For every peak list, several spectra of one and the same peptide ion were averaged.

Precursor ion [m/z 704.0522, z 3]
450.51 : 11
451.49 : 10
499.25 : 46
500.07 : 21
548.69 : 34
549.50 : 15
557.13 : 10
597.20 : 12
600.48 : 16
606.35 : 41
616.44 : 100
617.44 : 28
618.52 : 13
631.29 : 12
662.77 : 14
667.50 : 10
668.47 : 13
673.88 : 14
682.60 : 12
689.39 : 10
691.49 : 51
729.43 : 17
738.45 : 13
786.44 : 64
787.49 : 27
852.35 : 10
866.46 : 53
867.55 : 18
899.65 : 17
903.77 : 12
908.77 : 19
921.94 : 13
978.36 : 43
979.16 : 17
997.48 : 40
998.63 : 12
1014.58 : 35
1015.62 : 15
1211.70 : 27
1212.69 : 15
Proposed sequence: (itraq8)-GTFGAQMVDLGLPHIIH
Reliability: very strong
Chemical formula: C89[13C]7H152N25[15N]O25S
Explained intensity: 74%
Backbone bonds with an ion: 11 of 16
Protein's organism: Arabidopsis thaliana
Ion assignments: {"y8++": 450.51, "b8++": 548.69, "b9++": 606.35, "y5": 616.44, "y5 M+1": 617.44, "b10++": 662.77, "b4": 667.50, "b11-H2O++": 682.60, "b11++": 691.49, "y6": 729.43, "b5": 738.45, "y7": 786.44, "y7 M+1": 787.49, "b6": 866.46, "b6 M+1": 867.55, "y8": 899.65, "b15++": 921.94, "b16++": 978.36, "b7": 997.48, "b7 M+1": 998.63, "y9": 1014.58, "y9 M+1": 1015.62, "b9": 1211.70, "b9 M+1": 1212.69}

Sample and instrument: Source species: Arabidopsis thaliana. Acquired with CID fragmentation. Expect fragment mass errors of up to 0.5 m/z.